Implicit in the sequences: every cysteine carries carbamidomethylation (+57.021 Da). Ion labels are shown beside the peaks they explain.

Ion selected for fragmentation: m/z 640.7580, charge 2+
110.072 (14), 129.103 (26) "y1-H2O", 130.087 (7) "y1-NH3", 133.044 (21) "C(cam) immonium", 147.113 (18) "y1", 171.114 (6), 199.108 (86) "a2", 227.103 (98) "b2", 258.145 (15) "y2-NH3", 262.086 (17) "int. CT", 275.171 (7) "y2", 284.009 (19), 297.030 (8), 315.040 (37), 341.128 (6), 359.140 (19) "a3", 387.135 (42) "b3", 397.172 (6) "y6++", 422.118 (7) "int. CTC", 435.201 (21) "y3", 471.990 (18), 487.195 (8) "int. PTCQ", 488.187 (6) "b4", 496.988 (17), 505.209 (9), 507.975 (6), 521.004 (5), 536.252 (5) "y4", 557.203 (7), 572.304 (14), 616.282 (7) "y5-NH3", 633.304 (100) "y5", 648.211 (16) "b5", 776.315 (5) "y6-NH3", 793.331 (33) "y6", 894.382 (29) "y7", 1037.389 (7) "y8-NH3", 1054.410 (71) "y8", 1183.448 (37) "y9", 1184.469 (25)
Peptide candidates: {"PECTCPTCQK": 0.99}
Mods: only the fixed ones
Molecular formula: C49H81N15O19S3
Error: +1.5 ppm
Matched intensity: 79%
Backbone bonds with an ion: 9 of 9
Species: Homo sapiens
Neutral mass: 1279.501 Da
Stretches of unproven order: none

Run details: The material is from Homo sapiens. Conditions of this sample: strain: HEK293T; material: cells; method: Q Exactive, data-dependent MS/MS. Fragmented by HCD.